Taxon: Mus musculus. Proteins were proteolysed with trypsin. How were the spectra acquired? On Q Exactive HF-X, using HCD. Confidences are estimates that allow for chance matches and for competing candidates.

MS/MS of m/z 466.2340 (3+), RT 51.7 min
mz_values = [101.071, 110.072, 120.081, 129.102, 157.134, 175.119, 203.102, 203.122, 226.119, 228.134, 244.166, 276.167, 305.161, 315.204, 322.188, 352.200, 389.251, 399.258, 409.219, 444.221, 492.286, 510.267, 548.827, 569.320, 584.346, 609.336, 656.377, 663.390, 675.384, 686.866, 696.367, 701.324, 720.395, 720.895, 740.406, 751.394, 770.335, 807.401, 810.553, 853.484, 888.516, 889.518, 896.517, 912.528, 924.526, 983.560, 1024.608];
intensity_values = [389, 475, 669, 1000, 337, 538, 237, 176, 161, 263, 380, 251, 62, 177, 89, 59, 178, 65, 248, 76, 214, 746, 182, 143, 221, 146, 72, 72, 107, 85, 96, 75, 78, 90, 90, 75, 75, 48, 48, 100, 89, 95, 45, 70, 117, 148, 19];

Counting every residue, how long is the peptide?
The peptide is 12 residues long.

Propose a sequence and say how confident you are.
APQFQESVTSFR
Assignment confidence: near certain
Not ruled out: none

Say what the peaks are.
510.267,y4
120.081,Imm-F
175.119,y1
101.071,Imm-Q
409.219,y3
609.336,y5
696.367,y6
322.188,y2
444.221,b4
701.324,b6
305.161,y2-NH3
807.401,y7-H2O
Another precursor seems to contribute: GAVAIADAVRGGLPK (3+, m/z 465.61): b3 228.134, y2 244.166, y9 912.528, b10 924.526, y10 983.560